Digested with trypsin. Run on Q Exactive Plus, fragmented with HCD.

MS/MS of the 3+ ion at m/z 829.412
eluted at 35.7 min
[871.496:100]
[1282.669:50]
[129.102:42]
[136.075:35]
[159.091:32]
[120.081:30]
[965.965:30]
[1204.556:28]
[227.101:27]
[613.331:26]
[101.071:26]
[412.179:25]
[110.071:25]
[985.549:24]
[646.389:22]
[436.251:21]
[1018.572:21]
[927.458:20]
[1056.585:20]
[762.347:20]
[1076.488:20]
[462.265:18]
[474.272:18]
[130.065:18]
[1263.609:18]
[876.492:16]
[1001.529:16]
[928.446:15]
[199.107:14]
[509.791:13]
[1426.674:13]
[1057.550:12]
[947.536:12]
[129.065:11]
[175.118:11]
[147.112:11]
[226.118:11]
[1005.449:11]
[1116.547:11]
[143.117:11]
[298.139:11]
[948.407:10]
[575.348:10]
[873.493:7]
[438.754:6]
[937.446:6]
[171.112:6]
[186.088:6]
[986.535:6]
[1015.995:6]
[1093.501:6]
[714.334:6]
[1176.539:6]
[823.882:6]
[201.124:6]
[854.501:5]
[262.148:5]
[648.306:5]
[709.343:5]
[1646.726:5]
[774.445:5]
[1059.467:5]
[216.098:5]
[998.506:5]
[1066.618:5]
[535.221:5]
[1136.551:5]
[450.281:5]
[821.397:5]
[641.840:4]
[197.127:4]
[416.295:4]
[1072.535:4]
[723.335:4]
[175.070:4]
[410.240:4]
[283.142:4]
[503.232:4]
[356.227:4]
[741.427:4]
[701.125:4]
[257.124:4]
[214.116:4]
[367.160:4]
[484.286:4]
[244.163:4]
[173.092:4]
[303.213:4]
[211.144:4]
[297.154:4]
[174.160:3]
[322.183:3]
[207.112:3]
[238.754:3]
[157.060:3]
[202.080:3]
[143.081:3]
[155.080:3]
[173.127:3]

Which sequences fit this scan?
- FSYHLNWGAQPEANPQAITVSR, high, 99%

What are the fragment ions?
101.071 (imm(Q)), 110.071 (imm(H)), 120.081 (imm(F)), 129.065 (int GA), 136.075 (imm(Y)), 159.091 (imm(W)), 173.127 (int TV-CO), 175.118 (y1), 186.088 (int AN), 199.107 (int PE-CO), 201.124 (int TV), 207.112 (a2), 226.118 (int QP), 227.101 (int PE), 257.124 (int GAQ), 262.148 (y2), 297.154 (int AQP), 298.139 (int PEA), 410.240 (int PQAI), 412.179 (int PEAN), 436.251 (y8++), 462.265 (y4), 503.232 (b8++), 535.221 (b4), 575.348 (y5), 641.840 (y12++), 646.389 (y6), 648.306 (b5), 762.347 (b6), 774.445 (y7), 871.496 (y8), 985.549 (y9), 1005.449 (b8), 1056.585 (y10), 1059.467 (b9-NH3), 1076.488 (b9), 1204.556 (b10), 1282.669 (y12)

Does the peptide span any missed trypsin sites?
It has none.